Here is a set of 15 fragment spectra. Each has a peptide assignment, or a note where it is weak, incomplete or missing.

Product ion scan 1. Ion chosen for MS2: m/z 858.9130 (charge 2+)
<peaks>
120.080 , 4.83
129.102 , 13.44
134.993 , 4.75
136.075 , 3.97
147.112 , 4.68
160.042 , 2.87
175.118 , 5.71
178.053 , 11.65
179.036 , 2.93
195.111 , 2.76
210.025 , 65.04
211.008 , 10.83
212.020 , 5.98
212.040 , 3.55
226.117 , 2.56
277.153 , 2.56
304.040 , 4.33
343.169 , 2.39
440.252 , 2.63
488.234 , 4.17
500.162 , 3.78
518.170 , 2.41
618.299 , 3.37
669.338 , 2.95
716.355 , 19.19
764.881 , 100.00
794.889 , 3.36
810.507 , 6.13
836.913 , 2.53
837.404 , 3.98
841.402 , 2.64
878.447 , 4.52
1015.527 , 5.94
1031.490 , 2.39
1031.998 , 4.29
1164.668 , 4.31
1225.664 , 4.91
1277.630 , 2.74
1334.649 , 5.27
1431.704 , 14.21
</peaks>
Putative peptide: not identified

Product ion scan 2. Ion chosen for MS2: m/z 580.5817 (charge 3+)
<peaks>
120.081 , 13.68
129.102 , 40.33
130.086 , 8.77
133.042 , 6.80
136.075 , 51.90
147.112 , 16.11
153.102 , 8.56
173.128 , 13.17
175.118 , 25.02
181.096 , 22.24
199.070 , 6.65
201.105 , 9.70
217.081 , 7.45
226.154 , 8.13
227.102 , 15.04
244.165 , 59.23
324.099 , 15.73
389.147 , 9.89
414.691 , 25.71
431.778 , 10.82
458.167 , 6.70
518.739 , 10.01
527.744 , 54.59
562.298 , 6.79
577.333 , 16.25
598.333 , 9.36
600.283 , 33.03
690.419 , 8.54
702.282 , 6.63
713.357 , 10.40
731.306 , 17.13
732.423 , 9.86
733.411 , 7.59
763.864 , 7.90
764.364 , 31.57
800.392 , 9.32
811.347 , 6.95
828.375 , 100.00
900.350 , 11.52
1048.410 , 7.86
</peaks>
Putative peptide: unknown

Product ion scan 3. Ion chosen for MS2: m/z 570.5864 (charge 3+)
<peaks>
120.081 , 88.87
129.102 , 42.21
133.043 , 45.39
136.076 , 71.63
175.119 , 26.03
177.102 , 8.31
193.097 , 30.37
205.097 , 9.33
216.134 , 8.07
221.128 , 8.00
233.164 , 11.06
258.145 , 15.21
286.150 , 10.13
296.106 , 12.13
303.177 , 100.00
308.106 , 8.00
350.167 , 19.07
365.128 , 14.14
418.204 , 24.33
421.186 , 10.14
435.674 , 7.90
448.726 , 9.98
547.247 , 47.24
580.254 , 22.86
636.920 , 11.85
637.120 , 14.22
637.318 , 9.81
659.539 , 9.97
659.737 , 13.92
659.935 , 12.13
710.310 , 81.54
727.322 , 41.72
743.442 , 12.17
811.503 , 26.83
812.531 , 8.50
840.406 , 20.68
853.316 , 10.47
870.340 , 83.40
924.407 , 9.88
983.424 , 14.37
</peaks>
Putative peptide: SKGFC[+57.0215]FLC[+57.0215]YEDQR, probability 0.99
Order not shown by the fragments: S1-K2, G3-C5
Marked peaks:
- y1, 175.119
- y2, 303.177
- y3, 418.204
- y4, 547.247
- y5, 710.310
- y6, 870.340
- y6++, 435.674
- y7, 983.424
- b2, 216.134
- b5, 580.254
- b6, 727.322
- b7, 840.406
- y2-NH3, 286.150
- y6-NH3, 853.316
- internal-GF-CO, 177.102
- internal-GF, 205.097
- internal-FC[+57.0215], 308.106
- internal-GFC[+57.0215], 365.128
- internal-C[+57.0215]FL, 421.186
- immonium F, 120.081
- immonium C(cam), 133.043
- immonium Y, 136.076

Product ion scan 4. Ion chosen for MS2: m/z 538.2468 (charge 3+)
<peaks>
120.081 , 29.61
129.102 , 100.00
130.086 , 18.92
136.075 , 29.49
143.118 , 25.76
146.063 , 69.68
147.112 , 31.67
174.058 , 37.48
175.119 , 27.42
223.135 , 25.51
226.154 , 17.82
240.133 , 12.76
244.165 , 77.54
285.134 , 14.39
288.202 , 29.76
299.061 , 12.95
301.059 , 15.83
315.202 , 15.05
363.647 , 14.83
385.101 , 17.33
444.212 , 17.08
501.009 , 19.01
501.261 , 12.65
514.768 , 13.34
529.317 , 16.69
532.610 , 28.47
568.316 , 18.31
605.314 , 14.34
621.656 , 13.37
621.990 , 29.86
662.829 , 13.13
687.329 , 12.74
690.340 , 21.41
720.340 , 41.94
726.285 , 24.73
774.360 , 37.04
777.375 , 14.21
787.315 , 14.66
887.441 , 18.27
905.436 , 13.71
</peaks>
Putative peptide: [+42.0106]-MDDKGHLSNEEAPK, probability 0.99
Order not shown by the fragments: K4-H6, N9-E11
Marked peaks:
- y1, 147.112
- y2, 244.165
- y3, 315.202
- y6, 687.329
- y7, 774.360
- y8, 887.441
- y11++, 605.314
- y12++, 662.829
- y13++, 720.340
- b1, 174.058
- b6, 726.285
- b6++, 363.647
- y1-H2O, 129.102
- y1-NH3, 130.086
- y2-H2O, 226.154
- a1, 146.063
- internal-LSNE, 444.212

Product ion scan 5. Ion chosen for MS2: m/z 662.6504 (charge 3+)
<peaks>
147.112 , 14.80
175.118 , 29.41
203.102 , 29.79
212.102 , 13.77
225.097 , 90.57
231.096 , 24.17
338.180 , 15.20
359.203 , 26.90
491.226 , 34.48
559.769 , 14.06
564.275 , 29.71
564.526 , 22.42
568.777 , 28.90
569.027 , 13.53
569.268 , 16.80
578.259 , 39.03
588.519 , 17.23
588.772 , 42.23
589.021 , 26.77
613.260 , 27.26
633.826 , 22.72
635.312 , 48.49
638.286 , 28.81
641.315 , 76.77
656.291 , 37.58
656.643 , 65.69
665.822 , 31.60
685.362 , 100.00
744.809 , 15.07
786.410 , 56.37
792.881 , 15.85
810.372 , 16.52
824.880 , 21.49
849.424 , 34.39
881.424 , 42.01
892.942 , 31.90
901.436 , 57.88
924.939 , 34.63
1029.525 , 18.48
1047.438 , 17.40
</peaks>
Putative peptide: HSLSGSSPGM[+15.9949]KDTPQTPSR, probability 0.99
Order not shown by the fragments: S4-S6, P8-G9, P14-T16, P17-S18
Marked peaks:
- y1, 175.118
- y3, 359.203
- y6, 685.362
- y7, 786.410
- y8, 901.436
- y9, 1029.525
- y12++, 665.822
- y16++, 824.880
- y17++, 881.424
- y18++, 924.939
- b2, 225.097
- b3, 338.180
- b6, 569.268
- b7, 656.291
- b9, 810.372
- y12-CH4SO++, 633.826
- y16-CH4SO++, 792.881
- y17-CH4SO++, 849.424
- y18-CH4SO++, 892.942
- b7-H2O, 638.286
- p-CH4SO+++, 641.315
- p-H2O+++, 656.643

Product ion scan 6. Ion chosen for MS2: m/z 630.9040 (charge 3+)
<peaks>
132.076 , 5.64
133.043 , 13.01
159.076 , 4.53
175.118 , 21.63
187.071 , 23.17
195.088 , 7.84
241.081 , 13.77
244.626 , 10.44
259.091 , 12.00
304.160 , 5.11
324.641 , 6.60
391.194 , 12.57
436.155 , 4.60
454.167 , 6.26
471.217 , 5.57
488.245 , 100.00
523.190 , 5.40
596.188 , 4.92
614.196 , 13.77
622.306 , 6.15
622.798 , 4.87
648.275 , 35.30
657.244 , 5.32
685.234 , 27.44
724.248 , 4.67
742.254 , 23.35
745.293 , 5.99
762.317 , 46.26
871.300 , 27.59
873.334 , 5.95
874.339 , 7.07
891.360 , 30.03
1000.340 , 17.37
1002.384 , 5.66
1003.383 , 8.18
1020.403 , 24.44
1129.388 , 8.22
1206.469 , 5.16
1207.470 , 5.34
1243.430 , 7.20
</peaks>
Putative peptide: GHDGSC[+57.0215]AGEEENC[+57.0215]PSER, probability 0.98
Order not shown by the fragments: G1-H2, D3-S5
Marked peaks:
- y1, 175.118
- y2, 304.160
- y3, 391.194
- y4, 488.245
- y4++, 244.626
- y5, 648.275
- y5++, 324.641
- y6, 762.317
- y7, 891.360
- y8, 1020.403
- y10, 1206.469
- b2, 195.088
- b5, 454.167
- b6, 614.196
- b7, 685.234
- b8, 742.254
- b9, 871.300
- b9++, 436.155
- b10, 1000.340
- b11, 1129.388
- b12, 1243.430
- y4-NH3, 471.217
- y6-NH3, 745.293
- y7-NH3, 874.339
- y8-H2O, 1002.384
- y8-NH3, 1003.383
- b6-H2O, 596.188
- b8-H2O, 724.248
- a7, 657.244
- internal-GE-CO, 159.076
- internal-GE, 187.071
- internal-EE-H2O, 241.081
- internal-EE, 259.091
- immonium C(cam), 133.043
- y10 13C, 1207.470

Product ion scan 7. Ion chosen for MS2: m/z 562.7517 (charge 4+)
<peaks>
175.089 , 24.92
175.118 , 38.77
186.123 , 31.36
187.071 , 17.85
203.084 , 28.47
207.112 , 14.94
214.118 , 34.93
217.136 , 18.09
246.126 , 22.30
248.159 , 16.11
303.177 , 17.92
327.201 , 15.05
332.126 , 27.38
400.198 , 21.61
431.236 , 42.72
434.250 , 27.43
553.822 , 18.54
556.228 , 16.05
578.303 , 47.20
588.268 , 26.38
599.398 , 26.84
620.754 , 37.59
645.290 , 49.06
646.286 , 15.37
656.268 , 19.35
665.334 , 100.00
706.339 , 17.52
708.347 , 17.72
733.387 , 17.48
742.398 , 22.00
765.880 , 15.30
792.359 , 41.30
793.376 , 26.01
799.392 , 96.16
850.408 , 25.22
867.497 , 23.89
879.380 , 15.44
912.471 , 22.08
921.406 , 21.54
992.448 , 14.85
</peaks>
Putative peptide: RKEYMDAC[+57.0215]GEASGQSFQQR, probability 0.99
Order not shown by the fragments: R1-M5, D6-G9
Marked peaks:
- y1, 175.118
- y2, 303.177
- y3, 431.236
- y4, 578.303
- y5, 665.334
- y6, 793.376
- y7, 850.408
- b5, 708.347
- b9++, 556.228
- b10++, 620.754
- b11++, 656.268

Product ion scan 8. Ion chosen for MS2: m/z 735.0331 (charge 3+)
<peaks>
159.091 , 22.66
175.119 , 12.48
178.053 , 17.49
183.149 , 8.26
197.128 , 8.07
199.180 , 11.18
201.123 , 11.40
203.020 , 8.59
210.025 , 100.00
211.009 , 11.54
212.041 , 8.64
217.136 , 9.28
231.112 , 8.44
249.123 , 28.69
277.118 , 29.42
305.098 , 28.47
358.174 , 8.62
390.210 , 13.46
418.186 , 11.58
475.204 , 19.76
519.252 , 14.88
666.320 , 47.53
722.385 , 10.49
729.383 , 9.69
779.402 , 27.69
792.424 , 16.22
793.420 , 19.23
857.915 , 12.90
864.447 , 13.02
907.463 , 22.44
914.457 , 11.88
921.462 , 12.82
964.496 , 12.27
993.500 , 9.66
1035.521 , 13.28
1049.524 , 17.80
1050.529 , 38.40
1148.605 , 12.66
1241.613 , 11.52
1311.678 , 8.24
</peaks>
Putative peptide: EFVLC[+57.0215]DKYLQQIFESQR, probability 0.99
Order not shown by the fragments: E1-F2, C5-K7, S15-Q16
Marked peaks:
- y1, 175.119
- y3, 390.210
- y4, 519.252
- y5, 666.320
- y6, 779.402
- y7, 907.463
- y8, 1035.521
- y9, 1148.605
- y10, 1311.678
- y13++, 857.915
- y14++, 914.457
- b2, 277.118
- b3-H2O, 358.174
- a2, 249.123

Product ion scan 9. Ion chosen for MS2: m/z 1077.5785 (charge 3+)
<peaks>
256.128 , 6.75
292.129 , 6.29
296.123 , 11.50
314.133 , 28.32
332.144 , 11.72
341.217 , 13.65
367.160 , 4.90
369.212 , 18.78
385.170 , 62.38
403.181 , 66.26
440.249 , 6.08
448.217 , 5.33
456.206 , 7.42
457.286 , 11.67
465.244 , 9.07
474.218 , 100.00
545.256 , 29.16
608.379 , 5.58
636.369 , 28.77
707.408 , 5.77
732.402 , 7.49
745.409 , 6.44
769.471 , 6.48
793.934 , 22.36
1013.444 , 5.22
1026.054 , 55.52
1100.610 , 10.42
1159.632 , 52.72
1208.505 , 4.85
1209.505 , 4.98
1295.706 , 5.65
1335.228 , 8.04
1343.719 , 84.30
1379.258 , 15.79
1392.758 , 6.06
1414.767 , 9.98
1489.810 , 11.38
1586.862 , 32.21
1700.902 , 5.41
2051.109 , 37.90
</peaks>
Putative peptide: no peptide assigned

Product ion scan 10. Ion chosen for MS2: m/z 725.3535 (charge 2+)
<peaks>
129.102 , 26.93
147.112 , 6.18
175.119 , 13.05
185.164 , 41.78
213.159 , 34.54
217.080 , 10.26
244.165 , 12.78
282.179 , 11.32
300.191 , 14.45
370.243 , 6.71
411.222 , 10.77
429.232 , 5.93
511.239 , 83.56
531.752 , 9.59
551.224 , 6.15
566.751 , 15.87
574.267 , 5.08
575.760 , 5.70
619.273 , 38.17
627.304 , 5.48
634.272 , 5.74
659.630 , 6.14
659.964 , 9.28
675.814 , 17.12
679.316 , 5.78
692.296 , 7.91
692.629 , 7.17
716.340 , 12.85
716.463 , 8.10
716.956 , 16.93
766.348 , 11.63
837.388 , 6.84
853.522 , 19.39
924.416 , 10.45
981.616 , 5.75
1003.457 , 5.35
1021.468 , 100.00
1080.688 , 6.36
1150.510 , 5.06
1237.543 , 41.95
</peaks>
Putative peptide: VLSEPSASKEC[+57.0215]SR, probability 0.99
Order not shown by the fragments: E10-S12
Marked peaks:
- y1, 175.119
- y4, 551.224
- y5, 679.316
- y6, 766.348
- y7, 837.388
- y8, 924.416
- y9, 1021.468
- y9++, 511.239
- y10, 1150.510
- y10++, 575.760
- y11, 1237.543
- y11++, 619.273
- y12++, 675.814
- b2, 213.159
- b3, 300.191
- b4, 429.232
- y9-H2O, 1003.457
- y10-H2O++, 566.751
- b3-H2O, 282.179
- b4-H2O, 411.222
- a2, 185.164
- p-H2O++, 716.340
- internal-SE, 217.080

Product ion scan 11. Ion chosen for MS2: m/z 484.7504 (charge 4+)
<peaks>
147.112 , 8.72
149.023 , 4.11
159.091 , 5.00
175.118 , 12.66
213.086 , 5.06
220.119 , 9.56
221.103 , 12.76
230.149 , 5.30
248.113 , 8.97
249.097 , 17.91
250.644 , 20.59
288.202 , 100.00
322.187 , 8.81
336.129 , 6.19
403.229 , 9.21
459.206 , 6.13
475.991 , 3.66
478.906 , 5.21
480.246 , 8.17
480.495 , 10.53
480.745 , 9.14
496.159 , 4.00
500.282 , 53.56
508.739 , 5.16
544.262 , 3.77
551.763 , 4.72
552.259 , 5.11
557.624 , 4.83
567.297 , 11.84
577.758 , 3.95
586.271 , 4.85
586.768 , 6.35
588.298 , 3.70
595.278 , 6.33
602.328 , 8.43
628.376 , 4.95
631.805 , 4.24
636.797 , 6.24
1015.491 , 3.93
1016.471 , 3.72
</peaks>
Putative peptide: no confident match

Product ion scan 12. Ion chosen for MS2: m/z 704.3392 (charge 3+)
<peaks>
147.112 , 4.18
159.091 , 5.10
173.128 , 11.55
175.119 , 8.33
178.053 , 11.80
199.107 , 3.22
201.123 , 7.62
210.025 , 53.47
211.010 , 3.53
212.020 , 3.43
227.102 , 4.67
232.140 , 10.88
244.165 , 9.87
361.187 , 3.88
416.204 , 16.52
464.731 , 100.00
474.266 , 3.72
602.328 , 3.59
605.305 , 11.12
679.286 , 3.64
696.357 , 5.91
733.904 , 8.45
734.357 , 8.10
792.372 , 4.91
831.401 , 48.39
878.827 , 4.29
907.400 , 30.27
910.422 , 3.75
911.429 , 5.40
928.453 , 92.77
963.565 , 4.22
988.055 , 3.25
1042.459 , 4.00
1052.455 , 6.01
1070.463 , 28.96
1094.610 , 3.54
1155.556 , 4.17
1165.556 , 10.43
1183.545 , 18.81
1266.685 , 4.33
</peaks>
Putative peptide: KTMC[+57.0215]GTLDYLPPEMIEGR, probability 0.99
Order not shown by the fragments: K1-M3, C4-T6, P12-E13, I15-E16
Marked peaks:
- y1, 175.119
- y2, 232.140
- y4, 474.266
- y5, 605.305
- y7, 831.401
- y7++, 416.204
- y8, 928.453
- y8++, 464.731
- b3, 361.187
- b6, 679.286
- b7, 792.372
- b8, 907.400
- b9, 1070.463
- b10, 1183.545
- y8-NH3, 911.429
- b9-H2O, 1052.455
- a9, 1042.459
- a10, 1155.556
- internal-PE-CO, 199.107
- internal-PE, 227.102

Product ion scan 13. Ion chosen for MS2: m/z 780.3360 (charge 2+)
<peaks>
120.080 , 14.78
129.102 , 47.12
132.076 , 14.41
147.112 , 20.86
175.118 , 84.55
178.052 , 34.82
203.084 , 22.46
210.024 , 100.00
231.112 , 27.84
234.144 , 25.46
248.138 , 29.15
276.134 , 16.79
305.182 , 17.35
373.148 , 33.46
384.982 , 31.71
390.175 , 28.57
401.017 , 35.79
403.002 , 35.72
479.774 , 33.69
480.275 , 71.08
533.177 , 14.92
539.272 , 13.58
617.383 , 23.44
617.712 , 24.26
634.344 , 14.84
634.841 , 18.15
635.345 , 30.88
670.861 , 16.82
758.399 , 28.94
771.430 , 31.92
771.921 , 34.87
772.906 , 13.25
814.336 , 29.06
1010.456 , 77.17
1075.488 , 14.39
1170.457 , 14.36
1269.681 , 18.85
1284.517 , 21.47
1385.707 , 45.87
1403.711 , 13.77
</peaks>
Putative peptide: QFNC[+57.0215]PVC[+57.0215]DYAASK, probability 0.99
Order not shown by the fragments: Q1-F2, P5-V6, C7-D8, Y9-A10
Marked peaks:
- y1, 147.112
- y2, 234.144
- y3, 305.182
- y5, 539.272
- y7, 814.336
- y9, 1010.456
- y11, 1284.517
- b2, 276.134
- b3, 390.175
- y1-H2O, 129.102
- b3-NH3, 373.148
- b4-NH3, 533.177
- a2, 248.138
- immonium F, 120.080

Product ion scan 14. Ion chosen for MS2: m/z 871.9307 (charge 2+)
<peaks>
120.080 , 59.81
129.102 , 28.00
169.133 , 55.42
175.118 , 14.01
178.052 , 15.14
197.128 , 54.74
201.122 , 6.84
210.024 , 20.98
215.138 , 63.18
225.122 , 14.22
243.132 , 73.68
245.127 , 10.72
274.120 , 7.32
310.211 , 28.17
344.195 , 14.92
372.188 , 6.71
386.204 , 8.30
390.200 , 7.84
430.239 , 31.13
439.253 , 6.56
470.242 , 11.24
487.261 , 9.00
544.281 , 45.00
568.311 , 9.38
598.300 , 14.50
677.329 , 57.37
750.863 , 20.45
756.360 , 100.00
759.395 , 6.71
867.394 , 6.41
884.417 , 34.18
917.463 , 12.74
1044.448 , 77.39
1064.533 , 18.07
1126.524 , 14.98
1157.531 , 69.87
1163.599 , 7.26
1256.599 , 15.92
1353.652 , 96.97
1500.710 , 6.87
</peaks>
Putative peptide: ELFPVLC[+57.0215]QPDNPSAR, probability 0.99
Order not shown by the fragments: E1-L2, P9-D10, P12-A14
Marked peaks:
- y1, 175.118
- y4, 430.239
- y5, 544.281
- y7, 756.360
- y8, 884.417
- y9, 1044.448
- y10, 1157.531
- y11, 1256.599
- y12, 1353.652
- y12++, 677.329
- y13, 1500.710
- y13++, 750.863
- b2, 243.132
- b3, 390.200
- y8-NH3, 867.394
- b2-H2O, 225.122
- b3-H2O, 372.188
- b5-H2O, 568.311
- a2, 215.138
- internal-PV-CO, 169.133
- internal-PV, 197.128
- internal-FP, 245.127
- internal-LC[+57.0215], 274.120
- internal-PVL, 310.211
- internal-FPV, 344.195
- internal-PVLC[+57.0215], 470.242
- internal-PVLC[+57.0215]Q, 598.300
- immonium F, 120.080

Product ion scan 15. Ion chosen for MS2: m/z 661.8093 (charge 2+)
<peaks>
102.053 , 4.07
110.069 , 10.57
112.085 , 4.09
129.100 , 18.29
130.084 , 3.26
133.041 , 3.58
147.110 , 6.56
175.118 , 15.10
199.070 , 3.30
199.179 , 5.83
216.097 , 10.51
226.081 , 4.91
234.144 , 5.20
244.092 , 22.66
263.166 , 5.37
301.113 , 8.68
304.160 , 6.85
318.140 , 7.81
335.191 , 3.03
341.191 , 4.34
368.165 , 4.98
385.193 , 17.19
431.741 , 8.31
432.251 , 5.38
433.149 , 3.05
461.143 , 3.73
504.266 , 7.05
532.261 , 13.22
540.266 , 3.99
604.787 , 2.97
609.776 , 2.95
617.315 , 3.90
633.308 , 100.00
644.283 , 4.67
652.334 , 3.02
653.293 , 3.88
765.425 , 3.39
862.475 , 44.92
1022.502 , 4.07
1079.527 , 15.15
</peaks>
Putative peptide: NEGC[+57.0215]PSFVKER, probability 0.99
Order not shown by the fragments: S6-V8
Marked peaks:
- y1, 175.118
- y2, 304.160
- y3, 432.251
- y6, 765.425
- y7, 862.475
- y7++, 431.741
- y8, 1022.502
- y9, 1079.527
- y9++, 540.266
- y10++, 604.787
- b2, 244.092
- b3, 301.113
- b4, 461.143
- b2-H2O, 226.081
- a2, 216.097
- a4, 433.149
- p-NH3++, 653.293
- immonium E, 102.053
- immonium R-NH3, 112.085
- immonium C(cam), 133.041

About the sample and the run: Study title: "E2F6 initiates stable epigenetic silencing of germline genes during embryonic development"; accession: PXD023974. Origin (species): Mus musculus. Analysis was carried out on Q Exactive Plus.